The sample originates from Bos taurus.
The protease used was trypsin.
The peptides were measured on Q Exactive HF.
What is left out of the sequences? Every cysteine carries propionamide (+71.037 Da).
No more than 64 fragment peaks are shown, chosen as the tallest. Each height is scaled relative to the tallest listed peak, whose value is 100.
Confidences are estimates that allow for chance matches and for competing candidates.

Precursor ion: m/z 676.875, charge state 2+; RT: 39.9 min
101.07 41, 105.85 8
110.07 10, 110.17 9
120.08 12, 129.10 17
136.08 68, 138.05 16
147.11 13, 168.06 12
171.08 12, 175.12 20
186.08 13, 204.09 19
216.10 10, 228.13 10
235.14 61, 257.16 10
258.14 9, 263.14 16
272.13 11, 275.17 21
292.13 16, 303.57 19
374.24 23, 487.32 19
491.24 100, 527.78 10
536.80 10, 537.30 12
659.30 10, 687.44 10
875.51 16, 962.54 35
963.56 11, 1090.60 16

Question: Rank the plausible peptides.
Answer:
- VYQSSTSLLVQK (high, 99%)

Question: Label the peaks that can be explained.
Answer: 147.11 -> y1, 275.17 -> y2, 374.24 -> y3, 487.32 -> y4, 687.44 -> y6, 875.51 -> y8, 962.54 -> y9, 1090.60 -> y10, 263.14 -> b2, 129.10 -> y1-H2O, 257.16 -> y2-H2O, 258.14 -> y2-NH3, 536.80 -> y10-H2O++, 537.30 -> y10-NH3++, 235.14 -> a2, 216.10 -> int. QS, 292.13 -> int. YQ, 101.07 -> imm(Q), 136.08 -> imm(Y)

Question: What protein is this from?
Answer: Two pore channel 3 (TPC3, C4IXV8), residues 391 to 402.

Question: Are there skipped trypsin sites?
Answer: No site was missed.

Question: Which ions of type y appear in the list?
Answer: y1, y2, y3, y4, y6, y8, y9 and y10.

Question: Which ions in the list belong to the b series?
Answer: b2.